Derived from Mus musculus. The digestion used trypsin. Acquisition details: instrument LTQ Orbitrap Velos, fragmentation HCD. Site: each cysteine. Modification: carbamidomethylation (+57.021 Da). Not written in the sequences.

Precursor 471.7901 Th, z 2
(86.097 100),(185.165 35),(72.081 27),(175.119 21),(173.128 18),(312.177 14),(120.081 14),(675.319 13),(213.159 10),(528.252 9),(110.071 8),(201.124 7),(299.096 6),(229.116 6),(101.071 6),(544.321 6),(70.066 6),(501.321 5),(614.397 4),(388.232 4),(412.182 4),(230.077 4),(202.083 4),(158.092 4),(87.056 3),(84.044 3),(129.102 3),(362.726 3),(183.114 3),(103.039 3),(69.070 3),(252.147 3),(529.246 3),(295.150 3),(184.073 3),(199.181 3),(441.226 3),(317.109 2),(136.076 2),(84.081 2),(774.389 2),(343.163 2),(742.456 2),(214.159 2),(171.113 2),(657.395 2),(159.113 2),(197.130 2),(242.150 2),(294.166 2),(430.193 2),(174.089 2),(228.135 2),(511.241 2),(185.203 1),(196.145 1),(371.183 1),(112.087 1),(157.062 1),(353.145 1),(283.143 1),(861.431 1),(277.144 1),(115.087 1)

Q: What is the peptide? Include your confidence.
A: SLQLINVR
Conf.: near certain

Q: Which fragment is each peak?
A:
* 86.10 = imm. L/I
* 72.08 = imm. V
* 175.12 = y1
* 173.13 = a2
* 201.12 = b2
* 101.07 = imm. Q
* 501.32 = y4
* 614.40 = y5
* 388.23 = y3
* 158.09 = y1-NH3
* 87.06 = imm. N
* 84.04 = imm. Q-NH3
* 183.11 = b2-H2O
* 742.46 = y6
* 242.15 = LQ internal
* 228.14 = IN internal
* 112.09 = imm. R-NH3

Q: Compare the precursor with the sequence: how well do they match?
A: Taking 471.7902 as the calculated m/z, the error equals -0.2 ppm.